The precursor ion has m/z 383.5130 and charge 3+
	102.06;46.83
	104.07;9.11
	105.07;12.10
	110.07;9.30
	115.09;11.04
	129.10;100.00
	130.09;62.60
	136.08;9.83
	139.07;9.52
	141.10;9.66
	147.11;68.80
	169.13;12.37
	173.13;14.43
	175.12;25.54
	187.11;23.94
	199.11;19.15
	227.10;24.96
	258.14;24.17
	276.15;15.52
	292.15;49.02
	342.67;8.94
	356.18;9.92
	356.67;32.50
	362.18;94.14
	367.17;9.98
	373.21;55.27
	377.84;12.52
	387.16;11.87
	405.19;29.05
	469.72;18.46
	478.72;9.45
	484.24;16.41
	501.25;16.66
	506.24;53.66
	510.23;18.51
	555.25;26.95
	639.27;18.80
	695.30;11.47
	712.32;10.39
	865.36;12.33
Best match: M(+15.99)LRDDEPEK
Reliability: 0.99
Modified residues: oxidation on M1 | Chemical formula: C46H77N13O19S | Monoisotopic mass: 1147.5179 Da | Intensity explained: 54% | Cleavages seen: 4 of 8 | Observed mass: 1147.517 Da | Residues the ladder does not order: L2-E6
Labelled peaks: 102.06 (E immonium); 129.10 (y1-H2O); 130.09 (y1-NH3); 147.11 (y1); 187.11 (y3²⁺); 258.14 (y2-H2O); 276.15 (y2); 362.18 (precursor-CH4SO³⁺); 373.21 (y3); 377.84 (precursor-NH3³⁺); 387.16 (internal-RDD); 484.24 (y4-H2O); 501.25 (y8²⁺); 712.32 (b6-CH4SO)

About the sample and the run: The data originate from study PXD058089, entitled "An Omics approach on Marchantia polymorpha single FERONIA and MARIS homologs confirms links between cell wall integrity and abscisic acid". Sample source (organism): Marchantia polymorpha. The sample: run type: fraction series; material: thallus with rhizoids; pooled conditions: Tak-1, Tak-2, Mpfer-1, Mpmri-1; extract: strong cation exchange fractionation; fraction: SCX fraction 6. Cleaved with trypsin. The fragmentation method was HCD, and the measurements were made on Q Exactive Plus.